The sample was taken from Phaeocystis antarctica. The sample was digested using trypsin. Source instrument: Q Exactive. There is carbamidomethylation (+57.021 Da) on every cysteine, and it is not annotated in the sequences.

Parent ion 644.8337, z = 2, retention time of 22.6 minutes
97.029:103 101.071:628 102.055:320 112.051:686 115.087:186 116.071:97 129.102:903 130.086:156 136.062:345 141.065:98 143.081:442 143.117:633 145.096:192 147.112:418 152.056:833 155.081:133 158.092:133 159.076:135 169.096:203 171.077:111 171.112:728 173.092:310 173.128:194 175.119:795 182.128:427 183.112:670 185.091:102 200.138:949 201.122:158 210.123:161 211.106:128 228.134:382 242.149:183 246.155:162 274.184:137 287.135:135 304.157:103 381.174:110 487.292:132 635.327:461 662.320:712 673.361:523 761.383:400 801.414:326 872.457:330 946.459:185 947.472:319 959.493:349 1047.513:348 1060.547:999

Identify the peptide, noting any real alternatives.
GLATGQVNTSNAR - very high

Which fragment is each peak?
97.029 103 ?
101.071 628 imm. Q
102.055 320 ?
112.051 686 ?
115.087 186 ?
116.071 97 ?
129.102 903 ?
130.086 156 ?
136.062 345 ?
141.065 98 ?
143.081 442 ?
143.117 633 a(2)
145.096 192 ?
147.112 418 ?
152.056 833 ?
155.081 133 ?
158.092 133 y(1)-NH3
159.076 135 ?
169.096 203 ?
171.077 111 ?
171.112 728 b(2)
173.092 310 ?
173.128 194 ?
175.119 795 y(1)
182.128 427 ?
183.112 670 ?
185.091 102 ?
200.138 949 ?
201.122 158 ?
210.123 161 ?
211.106 128 ?
228.134 382 ?
242.149 183 b(3)
246.155 162 y(2)
274.184 137 ?
287.135 135 int(TGQ)
304.157 103 ?
381.174 110 ?
487.292 132 ?
635.327 461 ?
662.320 712 y(6)
673.361 523 ?
761.383 400 y(7)
801.414 326 ?
872.457 330 ?
946.459 185 y(9)
947.472 319 ?
959.493 349 ?
1047.513 348 y(10)
1060.547 999 ?